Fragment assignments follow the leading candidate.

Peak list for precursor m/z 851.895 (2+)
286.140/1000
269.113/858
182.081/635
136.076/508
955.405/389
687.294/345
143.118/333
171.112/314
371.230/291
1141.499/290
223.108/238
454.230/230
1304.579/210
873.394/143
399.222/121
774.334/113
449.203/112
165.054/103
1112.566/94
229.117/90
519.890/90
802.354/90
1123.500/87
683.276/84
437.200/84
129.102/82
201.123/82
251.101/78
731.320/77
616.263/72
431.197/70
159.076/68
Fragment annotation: 182.081 (y1), 269.113 (y2), 955.405 (y9), 1141.499 (y11), 1304.579 (y12), 171.112 (b2), 286.140 (b3), 399.222 (b4), 251.101 (y2-18), 1123.500 (y11-18), 143.118 (a2), 371.230 (a4), 159.076 (int(AS)), 201.123 (int(LD-28)), 229.117 (int(LD)), 136.076 (immonium Y)
Suggested sequence: GLDLYSVGEKDDAASY [high, 90%]
Formula: C74H111N17O29 | Calculated monoisotopic mass: 1701.7734 Da | Explained intensity: 73% | Backbone bonds with an ion: 7 of 15 | From protein: N-terminal acetyltransferase A complex subunit NAT1 (NAT1, P12945) | Location: 61-76 | Protein's organism: Saccharomyces cerevisiae | Observed mass: 1701.775 Da | Cleavage: one end was not made by the enzyme | Order not shown by the fragments: G1-L2, S6-V7, G8-A14

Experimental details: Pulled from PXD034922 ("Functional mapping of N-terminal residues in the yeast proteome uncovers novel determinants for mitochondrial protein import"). Species: Saccharomyces cerevisiae. The study tests whether N-terminal acetyltransferases NatA, NatB and NatC bind translating ribosomes that make specific sets of proteins, especially mitochondrial precursors for NatC. Protein A-tagged catalytic subunits (Ard1p, Nat3p, Mak3p) were immunoprecipitated by selective translating ribosome affinity purification, with an untagged strain as control. Co-purified proteins were identified by label-free LC-MS/MS in two independent experiments. The enzyme used for digestion was trypsin. Setup: Q Exactive, HCD.